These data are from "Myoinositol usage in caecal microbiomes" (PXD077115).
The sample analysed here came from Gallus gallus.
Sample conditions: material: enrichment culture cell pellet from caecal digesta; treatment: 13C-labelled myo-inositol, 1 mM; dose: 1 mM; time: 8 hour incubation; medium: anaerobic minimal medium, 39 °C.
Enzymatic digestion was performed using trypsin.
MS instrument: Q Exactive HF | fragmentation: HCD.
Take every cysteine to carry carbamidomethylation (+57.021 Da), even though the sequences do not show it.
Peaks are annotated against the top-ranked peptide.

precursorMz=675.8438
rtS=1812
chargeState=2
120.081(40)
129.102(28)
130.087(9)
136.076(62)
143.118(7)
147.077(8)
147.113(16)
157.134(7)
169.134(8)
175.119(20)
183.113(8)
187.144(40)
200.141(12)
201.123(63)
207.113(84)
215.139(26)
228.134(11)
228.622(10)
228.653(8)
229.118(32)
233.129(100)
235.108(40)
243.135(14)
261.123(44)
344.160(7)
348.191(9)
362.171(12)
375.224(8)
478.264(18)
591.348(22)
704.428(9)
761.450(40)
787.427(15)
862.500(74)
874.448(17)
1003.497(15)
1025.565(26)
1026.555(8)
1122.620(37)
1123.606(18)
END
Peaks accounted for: 147.11 (y1 +K) | 375.22 (y3 +VE) | 787.43 (y7) | 874.45 (y8 +S) | 1003.50 (y9 +E) | 235.11 (b2 +SF) | 348.19 (b3 +I) | 129.10 (y1-H2O) | 130.09 (y1-NH3) | 207.11 (a2) | 120.08 (Imm-F)
Top candidate: SFIESPDSLVEK [0.99]
Mods: none
Formula: C60H95N13O22
Monoisotopic mass: 1349.6715 Da
Mass error: +1.2 ppm
Matched intensity: 27%
Bond coverage: 6 of 11
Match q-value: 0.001
Measured neutral mass: 1349.673 Da
Residues the ladder does not order: S1-F2, P6-L9, V10-E11